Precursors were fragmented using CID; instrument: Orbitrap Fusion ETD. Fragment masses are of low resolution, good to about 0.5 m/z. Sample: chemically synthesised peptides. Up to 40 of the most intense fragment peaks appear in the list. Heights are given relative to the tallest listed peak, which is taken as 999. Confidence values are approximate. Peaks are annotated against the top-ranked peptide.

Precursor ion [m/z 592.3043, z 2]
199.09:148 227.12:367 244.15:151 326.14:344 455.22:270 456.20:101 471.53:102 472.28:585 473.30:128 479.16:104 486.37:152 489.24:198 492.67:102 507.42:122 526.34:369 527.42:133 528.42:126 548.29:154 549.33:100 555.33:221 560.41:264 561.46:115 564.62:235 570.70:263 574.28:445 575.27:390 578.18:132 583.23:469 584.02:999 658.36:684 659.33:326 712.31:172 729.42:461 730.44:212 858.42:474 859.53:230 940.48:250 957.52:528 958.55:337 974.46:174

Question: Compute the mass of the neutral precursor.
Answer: Evaluating 2 × (m/z − 1.00728) gives 1182.594 Da.

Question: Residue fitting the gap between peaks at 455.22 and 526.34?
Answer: The gap comes to 71.12. The residue that fits is alanine (A), residue mass 71.04.

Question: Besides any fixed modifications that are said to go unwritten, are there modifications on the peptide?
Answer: No, none to report.

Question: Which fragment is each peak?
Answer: {"y4": 472.28, "y6 +GE": 658.36, "y7 +A": 729.42, "y8 +E": 858.42, "y9 +V": 957.52, "y9(2+)": 479.16, "b2 +PE": 227.12, "b3 +V": 326.14, "b4 +E": 455.22, "b5 +A": 526.34, "b7 +GE": 712.31, "y9-17": 940.48, "a2": 199.09, "a6": 555.33, "b4 iso1": 456.20, "y4 iso1": 473.30, "b5 iso1": 527.42, "y6 iso1": 659.33, "y7 iso1": 730.44, "y8 iso1": 859.53, "y9 iso1": 958.55}

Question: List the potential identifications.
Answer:
1. PEVEAGEPSLR (prob. 99%)

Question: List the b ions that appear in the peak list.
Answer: b2, b3, b4, b5 and b7.

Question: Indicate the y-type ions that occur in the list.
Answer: y4, y6, y7, y8 and y9.